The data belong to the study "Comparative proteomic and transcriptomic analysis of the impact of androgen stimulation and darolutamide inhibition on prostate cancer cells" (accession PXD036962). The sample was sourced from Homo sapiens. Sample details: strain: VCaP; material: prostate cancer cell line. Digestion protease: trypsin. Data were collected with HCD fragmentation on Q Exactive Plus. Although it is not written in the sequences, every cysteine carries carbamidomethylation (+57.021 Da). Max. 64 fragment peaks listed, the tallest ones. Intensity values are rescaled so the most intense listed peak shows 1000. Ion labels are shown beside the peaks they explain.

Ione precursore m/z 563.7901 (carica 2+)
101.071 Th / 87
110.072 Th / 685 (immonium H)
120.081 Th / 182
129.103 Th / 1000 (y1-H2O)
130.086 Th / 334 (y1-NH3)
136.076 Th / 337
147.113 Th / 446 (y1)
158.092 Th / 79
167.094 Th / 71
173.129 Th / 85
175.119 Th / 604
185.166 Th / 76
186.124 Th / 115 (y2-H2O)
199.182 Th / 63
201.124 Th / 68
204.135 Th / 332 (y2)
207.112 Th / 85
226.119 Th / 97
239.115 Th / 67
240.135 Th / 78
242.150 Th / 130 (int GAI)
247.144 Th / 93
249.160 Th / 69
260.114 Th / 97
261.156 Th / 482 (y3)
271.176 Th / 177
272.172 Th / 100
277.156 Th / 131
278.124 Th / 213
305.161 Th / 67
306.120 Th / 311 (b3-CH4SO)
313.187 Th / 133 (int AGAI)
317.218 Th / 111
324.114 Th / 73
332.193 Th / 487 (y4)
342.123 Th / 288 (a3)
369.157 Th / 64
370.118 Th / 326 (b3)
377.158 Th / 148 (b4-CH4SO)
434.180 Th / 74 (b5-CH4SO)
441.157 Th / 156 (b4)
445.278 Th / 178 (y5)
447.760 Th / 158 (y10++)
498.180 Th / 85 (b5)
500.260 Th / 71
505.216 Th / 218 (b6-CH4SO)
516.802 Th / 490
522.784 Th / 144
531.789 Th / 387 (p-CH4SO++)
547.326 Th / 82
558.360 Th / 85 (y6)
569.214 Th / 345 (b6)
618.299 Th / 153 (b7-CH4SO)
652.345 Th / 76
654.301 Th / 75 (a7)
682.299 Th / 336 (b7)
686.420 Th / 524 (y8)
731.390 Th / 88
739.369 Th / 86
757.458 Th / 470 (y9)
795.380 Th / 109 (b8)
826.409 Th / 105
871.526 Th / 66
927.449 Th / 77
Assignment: (+27.99)-M(+15.99)GHAGAIIAGGK
Reliability: 85%
PTMs: formylation on the N-terminus and oxidation on M1 | Formula: C47H79N15O15S | Calculated monoisotopic mass: 1125.5601 Da | Precursor error: +4.9 ppm | Share of listed intensity explained: 66% | Backbone bonds with an ion: 10 of 11 | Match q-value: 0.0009 | Organism: Homo sapiens | Neutral mass: 1125.566 Da